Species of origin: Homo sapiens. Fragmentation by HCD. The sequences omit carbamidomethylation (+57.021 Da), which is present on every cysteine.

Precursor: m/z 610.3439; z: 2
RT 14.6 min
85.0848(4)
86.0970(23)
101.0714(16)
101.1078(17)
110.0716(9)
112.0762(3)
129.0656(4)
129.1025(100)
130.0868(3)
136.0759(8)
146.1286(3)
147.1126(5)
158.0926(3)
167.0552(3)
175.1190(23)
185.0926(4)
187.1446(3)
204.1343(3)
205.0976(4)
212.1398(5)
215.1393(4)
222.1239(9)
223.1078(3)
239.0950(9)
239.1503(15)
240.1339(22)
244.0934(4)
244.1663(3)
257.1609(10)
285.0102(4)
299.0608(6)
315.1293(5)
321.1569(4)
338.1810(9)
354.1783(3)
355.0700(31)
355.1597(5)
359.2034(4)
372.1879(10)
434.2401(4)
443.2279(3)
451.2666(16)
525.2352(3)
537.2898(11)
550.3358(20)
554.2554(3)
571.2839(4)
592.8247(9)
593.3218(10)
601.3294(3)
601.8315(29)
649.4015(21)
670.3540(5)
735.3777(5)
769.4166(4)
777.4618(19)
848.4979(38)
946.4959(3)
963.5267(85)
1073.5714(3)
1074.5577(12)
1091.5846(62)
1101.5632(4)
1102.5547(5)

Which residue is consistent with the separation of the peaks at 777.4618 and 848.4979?
A gap of 71.0361 fits alanine (A), residue mass 71.0371.

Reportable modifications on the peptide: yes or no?
No reportable modification.

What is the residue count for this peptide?
Number of residues: 10.

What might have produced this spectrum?
KQDAQVVLYR
ID confidence: confident
Other possibilities: none

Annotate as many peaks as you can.
86.10 immonium L/I, 101.07 immonium Q, 101.11 a_1, 136.08 immonium Y, 158.09 y_1-17, 175.12 y_1, 239.15 b_2-18, 240.13 b_2-17, 244.09 internal QD, 257.16 b_2, 315.13 internal QDA, 321.16 y_2-17, 338.18 y_2, 354.18 b_3-18, 355.16 b_3-17, 372.19 b_3, 434.24 y_3-17, 443.23 b_4, 451.27 y_3, 537.29 y_9-18^2+, 550.34 y_4, 554.26 b_5-17, 571.28 b_5, 601.83 parent-17^2+, 649.40 y_5, 670.35 b_6, 769.42 b_7, 777.46 y_6, 848.50 y_7, 946.50 y_8-17, 963.53 y_8, 1073.57 y_9-18, 1074.56 y_9-17, 1091.58 y_9

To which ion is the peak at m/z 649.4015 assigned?
m/z 649.4015 is y_5: the last 5 residues (VVLYR), charge 1+.